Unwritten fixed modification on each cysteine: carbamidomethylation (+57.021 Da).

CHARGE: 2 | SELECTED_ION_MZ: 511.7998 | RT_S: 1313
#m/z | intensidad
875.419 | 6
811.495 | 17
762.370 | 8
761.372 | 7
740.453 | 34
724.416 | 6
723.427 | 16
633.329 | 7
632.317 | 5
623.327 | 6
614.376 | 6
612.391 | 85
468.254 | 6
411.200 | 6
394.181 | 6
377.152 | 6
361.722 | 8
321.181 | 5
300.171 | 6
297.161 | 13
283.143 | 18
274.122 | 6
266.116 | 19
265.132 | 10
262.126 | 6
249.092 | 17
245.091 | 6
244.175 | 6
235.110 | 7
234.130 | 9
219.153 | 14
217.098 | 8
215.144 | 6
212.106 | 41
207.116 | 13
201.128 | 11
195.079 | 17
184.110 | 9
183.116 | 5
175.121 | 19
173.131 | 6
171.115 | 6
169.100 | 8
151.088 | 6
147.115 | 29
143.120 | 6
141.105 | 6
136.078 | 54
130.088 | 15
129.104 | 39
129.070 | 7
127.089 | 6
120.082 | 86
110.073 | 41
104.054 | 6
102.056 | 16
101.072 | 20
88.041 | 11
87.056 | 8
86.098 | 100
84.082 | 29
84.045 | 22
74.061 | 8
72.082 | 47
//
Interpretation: NPAQPLNIR (high, 98%)
Modifications: none; Monoisotopic mass: 1021.5669 Da; Error: +17.8 ppm; Matched intensity: 42%; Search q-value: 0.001; Organism: Homo sapiens; Observed mass: 1021.585 Da
Annotation:
| m/z | ion |
|---|---|
| 86.098 | imm L/I |
| 612.391 | y5+ |
| 212.106 | b2+ |
| 740.453 | y6+ |
| 84.045 | imm Q-NH3 |
| 101.072 | imm Q |
| 266.116 | b3-NH3+ |
| 175.121 | y1+ |
| 283.143 | b3+ |
| 811.495 | y7+ |
| 195.079 | b2-NH3+ |
| 723.427 | y6-NH3+ |
| 297.161 | PAQ internal |
| 265.132 | b3-H2O+ |
| 184.110 | a2+ |
| 87.056 | a1+ |
| 411.200 | b4+ |
| 394.181 | b4-NH3+ |

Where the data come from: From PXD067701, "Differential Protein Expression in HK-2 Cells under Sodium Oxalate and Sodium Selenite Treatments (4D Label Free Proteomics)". Species: Homo sapiens. Experimental condition: strain: HK-2; material: cells; treatment: sodium oxalate. Proteolysis was carried out with trypsin. These are HCD spectra acquired on Q Exactive.